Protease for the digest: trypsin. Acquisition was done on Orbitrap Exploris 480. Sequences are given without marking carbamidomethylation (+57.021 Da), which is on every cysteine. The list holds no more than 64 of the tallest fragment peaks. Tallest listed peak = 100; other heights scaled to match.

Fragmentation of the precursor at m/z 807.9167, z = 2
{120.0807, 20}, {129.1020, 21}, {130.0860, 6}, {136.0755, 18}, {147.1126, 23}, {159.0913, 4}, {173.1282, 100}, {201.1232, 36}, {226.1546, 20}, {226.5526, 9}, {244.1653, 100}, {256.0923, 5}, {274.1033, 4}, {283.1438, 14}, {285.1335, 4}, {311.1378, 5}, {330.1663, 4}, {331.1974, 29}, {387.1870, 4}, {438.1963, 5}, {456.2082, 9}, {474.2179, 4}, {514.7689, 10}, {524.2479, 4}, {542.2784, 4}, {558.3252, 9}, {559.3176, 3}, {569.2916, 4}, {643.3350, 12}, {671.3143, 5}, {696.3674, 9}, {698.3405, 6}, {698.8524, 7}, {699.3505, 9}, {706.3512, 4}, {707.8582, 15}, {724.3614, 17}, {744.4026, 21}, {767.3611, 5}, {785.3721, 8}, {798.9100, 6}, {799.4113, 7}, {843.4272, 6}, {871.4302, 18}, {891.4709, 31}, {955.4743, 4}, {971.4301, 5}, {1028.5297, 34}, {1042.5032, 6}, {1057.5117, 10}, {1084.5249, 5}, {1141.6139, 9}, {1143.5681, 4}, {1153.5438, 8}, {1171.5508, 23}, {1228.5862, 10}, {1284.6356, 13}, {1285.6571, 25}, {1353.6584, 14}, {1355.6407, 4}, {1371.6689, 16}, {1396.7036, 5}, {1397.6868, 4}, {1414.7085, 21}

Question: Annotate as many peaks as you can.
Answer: {"147.1126": "y_1 +K", "244.1653": "y_2 +P", "331.1974": "y_3 +S", "558.3252": "y_5 +NL", "744.4026": "y_6 +W", "891.4709": "y_7 +F", "1028.5297": "y_8 +H", "514.7689": "y_8²⁺", "1141.6139": "y_9 +L", "1285.6571": "y_11 +GS", "643.3350": "y_11²⁺", "1414.7085": "y_12 +E", "707.8582": "y_12²⁺", "201.1232": "b_2 +SI", "330.1663": "b_3 +E", "387.1870": "b_4 +G", "474.2179": "b_5 +S", "724.3614": "b_7 +LH", "871.4302": "b_8 +F", "1057.5117": "b_9 +W", "1171.5508": "b_10 +N", "1284.6356": "b_11 +L", "1371.6689": "b_12 +S", "129.1020": "y_1-H2O", "130.0860": "y_1-NH3", "226.1546": "y_2-H2O", "1396.7036": "y_12-H2O", "1397.6868": "y_12-NH3", "698.8524": "y_12-H2O²⁺", "699.3505": "y_12-NH3²⁺", "456.2082": "b_5-H2O", "569.2916": "b_6-H2O", "706.3512": "b_7-H2O", "1153.5438": "b_10-H2O", "1353.6584": "b_12-H2O", "173.1282": "a_2", "696.3674": "a_7", "798.9100": "parent-H2O²⁺", "256.0923": "internal EGS-H2O", "274.1033": "internal EGS", "285.1335": "internal HF", "120.0807": "immonium F", "159.0913": "immonium W", "799.4113": "parent-H2O²⁺ 13C"}

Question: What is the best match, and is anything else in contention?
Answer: SIEGSLHFWNLSPK
P(correct): 99%

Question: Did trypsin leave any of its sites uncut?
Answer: There are none.

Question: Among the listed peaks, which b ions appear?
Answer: b2, b3, b4, b5, b7, b8, b9, b10, b11 and b12.

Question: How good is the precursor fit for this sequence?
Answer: theoretical_mz=807.9174; error=-0.8 ppm.

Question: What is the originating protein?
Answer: ABC-type dipeptide transport system, periplasmic component (Ferpe_1837, H9UEE5), residues 474 to 487.